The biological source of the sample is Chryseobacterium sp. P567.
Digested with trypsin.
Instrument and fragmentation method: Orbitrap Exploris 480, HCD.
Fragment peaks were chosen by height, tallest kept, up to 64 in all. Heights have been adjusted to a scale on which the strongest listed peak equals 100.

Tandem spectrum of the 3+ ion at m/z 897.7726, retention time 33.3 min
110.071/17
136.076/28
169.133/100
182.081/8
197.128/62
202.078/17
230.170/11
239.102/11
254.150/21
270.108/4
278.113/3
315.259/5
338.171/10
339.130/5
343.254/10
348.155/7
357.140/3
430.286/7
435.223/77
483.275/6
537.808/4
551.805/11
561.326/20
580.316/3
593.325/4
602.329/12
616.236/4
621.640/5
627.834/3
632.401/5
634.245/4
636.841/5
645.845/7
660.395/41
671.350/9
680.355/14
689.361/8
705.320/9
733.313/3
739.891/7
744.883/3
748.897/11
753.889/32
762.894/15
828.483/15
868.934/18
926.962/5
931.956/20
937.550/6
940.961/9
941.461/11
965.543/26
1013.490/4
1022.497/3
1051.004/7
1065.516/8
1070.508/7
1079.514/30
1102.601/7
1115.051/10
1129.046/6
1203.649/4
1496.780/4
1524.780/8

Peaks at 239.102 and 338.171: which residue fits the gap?
The gap equals 99.069 and corresponds to valine (V), which has a residue mass of 99.068.

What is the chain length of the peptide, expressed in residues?
Length: 24 residues.

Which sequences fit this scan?
#1 (+229.16)-ISMVPAHHTSSFPDGSYGGVPVGY, 0.99

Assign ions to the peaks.
182.081 is y1, 239.102 is y2, 338.171 is y3, 435.223 is y4, 343.254 is b1, 430.286 is b2, 561.326 is b3, 660.395 is b4, 828.483 is b6, 965.543 is b7, 483.275 is b7²⁺, 1102.601 is b8, 551.805 is b8²⁺, 1203.649 is b9, 602.329 is b9²⁺, 645.845 is b10²⁺, 689.361 is b11²⁺, 1524.780 is b12, 762.894 is b12²⁺, 868.934 is b14²⁺, 940.961 is b16²⁺, 1022.497 is b17²⁺, 1051.004 is b18²⁺, 1079.514 is b19²⁺, 1129.046 is b20²⁺, 593.325 is b9-H2O²⁺, 636.841 is b10-H2O²⁺, 680.355 is b11-H2O²⁺, 753.889 is b12-H2O²⁺, 931.956 is b16-H2O²⁺, 1013.490 is b17-H2O²⁺, 1070.508 is b19-H2O²⁺, 315.259 is a1, 632.401 is a4, 937.550 is a7, 1496.780 is a12, 169.133 is internal-VP-CO, 197.128 is internal-VP, 254.150 is internal-GVP, 270.108 is internal-PDG, 278.113 is internal-YGG, 357.140 is internal-PDGS, 110.071 is imm(H), 136.076 is imm(Y), 230.170 is intact tag, 941.461 is b16²⁺ 13C

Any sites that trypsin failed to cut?
No missed cleavages.

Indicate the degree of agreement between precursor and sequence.
The expected m/z is 897.7740, making the error -1.6 ppm.

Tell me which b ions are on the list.
b1, b2, b3, b4, b6, b7, b8, b9, b10, b11, b12, b14, b16, b17, b18, b19 and b20.

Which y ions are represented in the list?
y1, y2, y3 and y4.